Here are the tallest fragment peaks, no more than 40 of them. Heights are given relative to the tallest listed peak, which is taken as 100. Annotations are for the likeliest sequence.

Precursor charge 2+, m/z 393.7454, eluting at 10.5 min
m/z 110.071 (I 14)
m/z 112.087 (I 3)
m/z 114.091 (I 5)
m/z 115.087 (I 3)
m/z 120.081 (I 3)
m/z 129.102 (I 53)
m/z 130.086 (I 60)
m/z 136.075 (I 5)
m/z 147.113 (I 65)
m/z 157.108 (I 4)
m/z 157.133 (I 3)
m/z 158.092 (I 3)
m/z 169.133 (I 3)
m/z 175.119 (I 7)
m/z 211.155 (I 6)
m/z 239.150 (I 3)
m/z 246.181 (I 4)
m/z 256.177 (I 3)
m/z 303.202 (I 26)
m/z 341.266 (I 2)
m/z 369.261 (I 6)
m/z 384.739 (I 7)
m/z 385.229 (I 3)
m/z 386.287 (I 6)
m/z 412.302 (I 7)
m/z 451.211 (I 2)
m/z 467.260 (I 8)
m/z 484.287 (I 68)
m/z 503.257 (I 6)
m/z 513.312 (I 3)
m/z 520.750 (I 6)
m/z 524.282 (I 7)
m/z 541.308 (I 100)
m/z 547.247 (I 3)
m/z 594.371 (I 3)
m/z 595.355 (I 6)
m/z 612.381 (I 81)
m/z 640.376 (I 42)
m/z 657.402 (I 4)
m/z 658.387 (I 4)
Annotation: [(147.113, "y1"), (246.181, "y2"), (303.202, "y3"), (256.177, "b2"), (369.261, "b3"), (484.287, "b4"), (541.308, "b5"), (640.376, "b6"), (129.102, "y1-18"), (130.086, "y1-17"), (239.150, "b2-17"), (467.260, "b4-17"), (524.282, "b5-17"), (341.266, "a3"), (513.312, "a5"), (612.381, "a6"), (384.739, "precursor-18(2+)"), (385.229, "precursor-17(2+)"), (112.087, "imm R-17")]
Best match: RVLDGVK
Est. probability: 0.99
Other possibilities: none close
PTMs: none
Molecular formula: C34H63N11O10
Monoisotopic mass: 785.4759 Da
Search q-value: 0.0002
Taxon: Homo sapiens
Stretches of unproven order: R1-V2

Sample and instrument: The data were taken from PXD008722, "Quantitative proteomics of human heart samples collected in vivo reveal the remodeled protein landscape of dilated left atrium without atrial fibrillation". Material from Homo sapiens was analysed. Conditions of this sample: material: right atrium biopsy; clinical group: mitral valve regurgitation; fraction: 12. The digestion used trypsin. Fragmentation by HCD; spectra measured on Q Exactive.